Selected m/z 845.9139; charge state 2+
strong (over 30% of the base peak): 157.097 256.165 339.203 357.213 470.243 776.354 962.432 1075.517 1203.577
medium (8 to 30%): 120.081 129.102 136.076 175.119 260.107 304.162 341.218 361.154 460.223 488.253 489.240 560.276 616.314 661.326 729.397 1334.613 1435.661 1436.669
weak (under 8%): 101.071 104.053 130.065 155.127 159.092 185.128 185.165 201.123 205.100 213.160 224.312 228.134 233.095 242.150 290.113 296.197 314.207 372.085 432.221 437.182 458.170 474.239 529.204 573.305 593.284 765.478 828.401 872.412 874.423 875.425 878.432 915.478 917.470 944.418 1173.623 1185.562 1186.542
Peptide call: [Carbamyl]-LVTMQIWDTAGQER
How sure: 99%
Molecular formula: C72H115N21O24S
Theoretical neutral mass: 1689.8145 Da
Cleavages seen: 13 of 13
Source protein: Ras-related protein Rab-7a (RAB7A, P51149)
Measured neutral mass: 1689.813 Da
Order not fixed by the main ion series: none
Labelled peaks: 101.071 (imm. Q), 104.053 (imm. M), 129.102 (a1+), 157.097 (b1+), 159.092 (imm. W), 175.119 (y1+), 201.123 (internal VT), 205.100 (internal TM-CO), 233.095 (internal TM), 242.150 (internal QI), 256.165 (b2+), 260.107 (internal MQ), 304.162 (y2+), 339.203 (b3-H2O+), 357.213 (b3+), 361.154 (internal TMQ), 432.221 (y3+), 460.223 (internal VTMQ), 470.243 (b4-H2O+), 474.239 (internal TMQI), 488.253 (b4+), 489.240 (y4+), 560.276 (y5+), 593.284 (y10-H2O++), 616.314 (b5+), 661.326 (y6+), 729.397 (b6+), 776.354 (y7+), 915.478 (b7+), 944.418 (y8-H2O+), 962.432 (y8+), 1075.517 (y9+), 1185.562 (b10-NH3+), 1186.542 (y10-NH3+), 1203.577 (y10+), 1334.613 (y11+), 1435.661 (y12+), 1436.669 (y12+ M+1)

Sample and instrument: Sample source (organism): Homo sapiens. Conditions of this sample: material: cells; strain: 143B.TK- and its rho0 derivative (mixed); method: SILAC labelling, Q Exactive; silac mix: rho0 cells versus parental 143B.TK- cells. For digestion, trypsin was used. Fragmentation used: HCD.